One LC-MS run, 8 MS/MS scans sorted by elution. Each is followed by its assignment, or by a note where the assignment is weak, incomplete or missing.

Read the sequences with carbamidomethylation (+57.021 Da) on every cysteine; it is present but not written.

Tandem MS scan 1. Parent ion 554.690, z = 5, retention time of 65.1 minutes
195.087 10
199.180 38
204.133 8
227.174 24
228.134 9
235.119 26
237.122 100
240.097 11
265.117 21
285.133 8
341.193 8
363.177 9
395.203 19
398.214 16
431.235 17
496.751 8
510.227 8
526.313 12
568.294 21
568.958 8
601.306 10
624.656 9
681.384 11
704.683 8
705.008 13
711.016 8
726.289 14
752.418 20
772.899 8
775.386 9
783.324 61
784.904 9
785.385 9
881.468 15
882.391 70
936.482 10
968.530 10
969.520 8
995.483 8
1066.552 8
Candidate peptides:
1. LAVQQVEEAQQLREHQEALHQQR as its M+1 isotope (high)
Bonds covered: 6 of 22
Taxon: Homo sapiens
Assignments: 431.235 y3, 568.294 y4, 681.384 y5, 341.193 y5++, 752.418 y6, 772.899 y12++, 936.482 y15++, 624.656 y15+++, 496.751 y8-NH3++

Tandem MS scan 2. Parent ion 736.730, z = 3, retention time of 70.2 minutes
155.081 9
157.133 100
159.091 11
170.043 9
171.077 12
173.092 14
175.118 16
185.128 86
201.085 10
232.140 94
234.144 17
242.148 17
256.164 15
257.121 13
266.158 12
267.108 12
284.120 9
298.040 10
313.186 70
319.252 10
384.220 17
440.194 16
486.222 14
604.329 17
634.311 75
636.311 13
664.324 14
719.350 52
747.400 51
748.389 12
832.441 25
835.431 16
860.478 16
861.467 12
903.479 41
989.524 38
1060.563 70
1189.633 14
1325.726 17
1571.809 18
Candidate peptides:
1. ALQALQQEHKAEIITVSDGR as its M+1 isotope (high)
Bonds covered: 11 of 19
Taxon: Homo sapiens
Assignments: 175.118 y1, 232.140 y2, 634.311 y6, 747.400 y7, 860.478 y8, 989.524 y9, 1060.563 y10, 1325.726 y12, 185.128 b2, 313.186 b3, 384.220 b4, 903.479 y16-H2O++, 157.133 a2, 173.092 int AE-CO, 201.085 int AE, 242.148 int LQ, 257.121 int QQ, 266.158 int HK, 267.108 int EH

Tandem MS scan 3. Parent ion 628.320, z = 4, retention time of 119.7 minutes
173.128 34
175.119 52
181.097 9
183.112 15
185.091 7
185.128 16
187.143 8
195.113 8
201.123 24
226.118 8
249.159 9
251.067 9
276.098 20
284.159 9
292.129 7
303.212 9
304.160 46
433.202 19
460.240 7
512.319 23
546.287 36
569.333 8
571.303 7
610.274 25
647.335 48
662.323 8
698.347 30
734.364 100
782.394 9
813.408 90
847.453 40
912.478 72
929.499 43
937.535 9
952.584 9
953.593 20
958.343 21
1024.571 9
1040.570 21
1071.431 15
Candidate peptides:
1. RLLEGEDVKTTEYQ(+0.98)LSTLEER (moderate)
2. RLLEGEDVKTTEYQLSTLEER as its M+1 isotope (very low)
A deamidated peptide is hard to tell from a heavier isotope of the unmodified one.
Taxon: Homo sapiens
Assignments, assuming the first: 175.119 y1, 304.160 y2, 433.202 y3, 546.287 y4, 647.335 y5, 734.364 y6, 847.453 y7, 512.319 b4, 569.333 b5, 813.408 b7, 912.478 b8, 1040.570 b9, 173.128 int LS-CO, 183.112 int LS-H2O, 201.123 int LS, 460.240 int KTTE

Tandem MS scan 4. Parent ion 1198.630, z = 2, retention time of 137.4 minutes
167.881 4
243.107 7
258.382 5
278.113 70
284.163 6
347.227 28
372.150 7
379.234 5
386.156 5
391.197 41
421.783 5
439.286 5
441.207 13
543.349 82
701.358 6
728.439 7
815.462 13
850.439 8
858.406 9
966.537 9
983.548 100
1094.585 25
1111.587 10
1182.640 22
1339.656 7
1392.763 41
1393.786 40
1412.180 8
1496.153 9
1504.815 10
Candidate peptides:
1. YNILNQEQPLAQPASGQPVSLK as its M+1 isotope (moderate)
2. YNILN(+0.98)QEQPLAQPASGQPVSLK (very low)
3. YNILNQ(+0.98)EQPLAQPASGQPVSLK (very low)
4. YNILNQEQ(+0.98)PLAQPASGQPVSLK (very low)
Taxon: Homo sapiens
Assignments, assuming the first: 347.227 y3, 543.349 y5, 728.439 y7, 815.462 y8, 983.548 y10, 1182.640 y12, 1392.763 y14, 278.113 b2, 391.197 b3, 966.537 y10-NH3, 1094.585 y11-NH3, 858.406 b7-NH3, 243.107 int NQ, 372.150 int NQE, 441.207 int PASGQ

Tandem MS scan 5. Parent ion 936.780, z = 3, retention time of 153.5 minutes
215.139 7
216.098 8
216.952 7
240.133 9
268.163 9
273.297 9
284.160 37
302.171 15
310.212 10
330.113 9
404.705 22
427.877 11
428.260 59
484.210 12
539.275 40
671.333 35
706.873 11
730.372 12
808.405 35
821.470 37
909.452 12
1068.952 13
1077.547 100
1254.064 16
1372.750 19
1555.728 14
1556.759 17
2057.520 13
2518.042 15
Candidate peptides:
1. STLMDTLFNTKFESDPATHNEPGVR as its M+1 isotope (moderate)
2. STLMDTLFN(+0.98)TKFESDPATHNEPGVR (very low)
A deamidated peptide is hard to tell from a heavier isotope of the unmodified one.
Taxon: Homo sapiens
Assignments, assuming the first: 428.260 y4, 808.405 y7, 404.705 y7++, 1077.547 y10, 539.275 y10++, 1555.728 y14, 302.171 b3, 909.452 b8, 284.160 b3-H2O, 215.139 int TL, 216.098 int NT

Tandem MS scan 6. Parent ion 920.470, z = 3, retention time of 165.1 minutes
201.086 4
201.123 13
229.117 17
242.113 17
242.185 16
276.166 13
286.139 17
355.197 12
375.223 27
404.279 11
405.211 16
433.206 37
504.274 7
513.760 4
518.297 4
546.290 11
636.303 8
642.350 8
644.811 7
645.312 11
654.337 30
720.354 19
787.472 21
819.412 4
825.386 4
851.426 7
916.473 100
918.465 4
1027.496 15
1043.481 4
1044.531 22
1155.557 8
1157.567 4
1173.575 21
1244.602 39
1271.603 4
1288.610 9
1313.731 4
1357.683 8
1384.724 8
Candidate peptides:
1. QKEVNENFAIDLIAEQPVSEVETR as its M+1 isotope (high)
Bonds covered: 11 of 23
Taxon: Homo sapiens
Assignments: 276.166 y2, 405.211 y3, 504.274 y4, 720.354 y6, 819.412 y7, 916.473 y8, 1044.531 y9, 1244.602 y11, 1357.683 y12, 1173.575 b10, 1288.610 b11, 644.811 b11++, 1027.496 y9-NH3, 513.760 y9-H2O++, 825.386 b7-NH3, 1043.481 b9-NH3, 1155.557 b10-H2O, 1271.603 b11-NH3, 636.303 b11-NH3++, 201.086 int AE, 201.123 int EV-CO, 229.117 int EV, 645.312 b11++ iso1

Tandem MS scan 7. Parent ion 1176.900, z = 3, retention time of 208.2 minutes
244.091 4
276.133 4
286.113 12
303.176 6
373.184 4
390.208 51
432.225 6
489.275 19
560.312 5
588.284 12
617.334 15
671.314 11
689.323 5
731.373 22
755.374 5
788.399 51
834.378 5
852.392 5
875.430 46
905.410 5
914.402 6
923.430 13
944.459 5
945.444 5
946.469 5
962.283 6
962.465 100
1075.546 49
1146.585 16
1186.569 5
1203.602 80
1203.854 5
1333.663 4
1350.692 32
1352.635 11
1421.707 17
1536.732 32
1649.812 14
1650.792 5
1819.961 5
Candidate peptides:
1. MTGGLQTYASDQVQNNGLIDAFGALSSGNGAVSQR as its M+1 isotope (moderate)
2. MTGGLQTYASDQVQNN(+0.98)GLIDAFGALSSGNGAVSQR (very low)
A deamidated peptide is hard to tell from a heavier isotope of the unmodified one.
Taxon: Homo sapiens
Assignments, assuming the first: 303.176 y2, 390.208 y3, 489.275 y4, 560.312 y5, 617.334 y6, 731.373 y7, 788.399 y8, 875.430 y9, 962.465 y10, 1075.546 y11, 1146.585 y12, 1203.602 y13, 1350.692 y14, 1421.707 y15, 1536.732 y16, 1649.812 y17, 588.284 b6, 689.323 b7, 852.392 b8, 923.430 b9, 373.184 y3-NH3, 944.459 y10-H2O, 945.444 y10-NH3, 1186.569 y13-NH3, 1333.663 y14-NH3, 671.314 b7-H2O, 834.378 b8-H2O, 905.410 b9-H2O, 244.091 int DQ, 276.133 int AFG, 286.113 int NNG

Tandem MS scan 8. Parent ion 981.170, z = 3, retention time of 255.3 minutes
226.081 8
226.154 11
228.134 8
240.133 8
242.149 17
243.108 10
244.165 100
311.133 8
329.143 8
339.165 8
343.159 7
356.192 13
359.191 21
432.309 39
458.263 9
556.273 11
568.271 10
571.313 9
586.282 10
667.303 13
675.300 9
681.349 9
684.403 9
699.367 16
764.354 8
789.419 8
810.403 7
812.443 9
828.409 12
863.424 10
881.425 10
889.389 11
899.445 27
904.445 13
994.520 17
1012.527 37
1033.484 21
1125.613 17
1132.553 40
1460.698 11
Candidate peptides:
1. EAQKELEALIQNLDNVVEDSMLVDPK as its M+1 isotope (high)
Bonds covered: 15 of 25
Taxon: Homo sapiens
Assignments: 244.165 y2, 359.191 y3, 458.263 y4, 789.419 y7, 904.445 y8, 1033.484 y9, 1132.553 y10, 1460.698 y13, 329.143 b3, 586.282 b5, 699.367 b6, 828.409 b7, 899.445 b8, 1012.527 b9, 1125.613 b10, 226.154 y2-H2O, 311.133 b3-H2O, 568.271 b5-H2O, 681.349 b6-H2O, 810.403 b7-H2O, 881.425 b8-H2O, 994.520 b9-H2O, 228.134 int NL, 242.149 int IQ, 243.108 int QN, 343.159 int NLD, 356.192 int IQN

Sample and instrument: The specimen is from Homo sapiens. enzyme=trypsin. The spectra were recorded with HCD fragmentation.